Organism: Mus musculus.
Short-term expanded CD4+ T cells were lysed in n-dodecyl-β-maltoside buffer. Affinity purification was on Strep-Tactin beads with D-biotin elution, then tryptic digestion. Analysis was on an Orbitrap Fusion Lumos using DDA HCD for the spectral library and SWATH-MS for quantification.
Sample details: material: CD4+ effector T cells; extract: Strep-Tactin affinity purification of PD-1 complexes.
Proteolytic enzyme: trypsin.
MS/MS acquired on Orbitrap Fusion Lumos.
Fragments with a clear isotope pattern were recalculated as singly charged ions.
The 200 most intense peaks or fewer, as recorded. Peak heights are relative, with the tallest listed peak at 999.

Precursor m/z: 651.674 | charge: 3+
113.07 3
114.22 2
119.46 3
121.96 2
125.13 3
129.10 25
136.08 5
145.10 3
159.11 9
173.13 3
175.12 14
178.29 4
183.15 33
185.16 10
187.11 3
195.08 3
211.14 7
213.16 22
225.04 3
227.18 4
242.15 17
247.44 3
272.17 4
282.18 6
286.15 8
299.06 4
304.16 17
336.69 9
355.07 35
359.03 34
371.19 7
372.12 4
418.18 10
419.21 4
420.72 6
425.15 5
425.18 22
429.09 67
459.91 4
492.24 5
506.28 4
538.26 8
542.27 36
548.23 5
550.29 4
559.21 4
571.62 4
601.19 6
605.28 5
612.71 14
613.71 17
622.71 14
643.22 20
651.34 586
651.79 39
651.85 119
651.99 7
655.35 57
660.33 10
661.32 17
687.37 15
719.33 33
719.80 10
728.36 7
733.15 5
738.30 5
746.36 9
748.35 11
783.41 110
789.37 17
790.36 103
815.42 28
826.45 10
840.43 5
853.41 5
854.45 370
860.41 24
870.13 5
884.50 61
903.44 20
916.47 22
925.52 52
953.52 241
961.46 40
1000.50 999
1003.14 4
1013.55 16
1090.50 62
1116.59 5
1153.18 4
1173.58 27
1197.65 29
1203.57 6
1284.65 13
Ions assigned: y1 +R 175.12; y5 605.28; y6 +N 719.33; y7 +A 790.36; y8 +I 903.44; y9 +P 1000.50; y10^2+ +V 550.29; b4 542.27; b5 +I 655.35; b6 +Q 783.41; b7 +A 854.45; b8 +V 953.52; y9-NH3^2+ 492.24; b7-NH3^2+ 419.21; a7 826.45; a8 925.52; internal-PI-CO 183.15; internal-PI 211.14; internal-QI 242.15; internal-PIA 282.18
Shortlist:
#1 RQEQIQAVPIANC[+57.0215]QAAR (99%)
Chemical formula: C80H137N29O26S | Calculated monoisotopic mass: 1952.0010 Da | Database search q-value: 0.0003 | Source protein: Plectin (Plec, Q9QXS1) | Measured neutral mass: 1952.000 Da | Order taken from the database: R1-Q4, C13-A16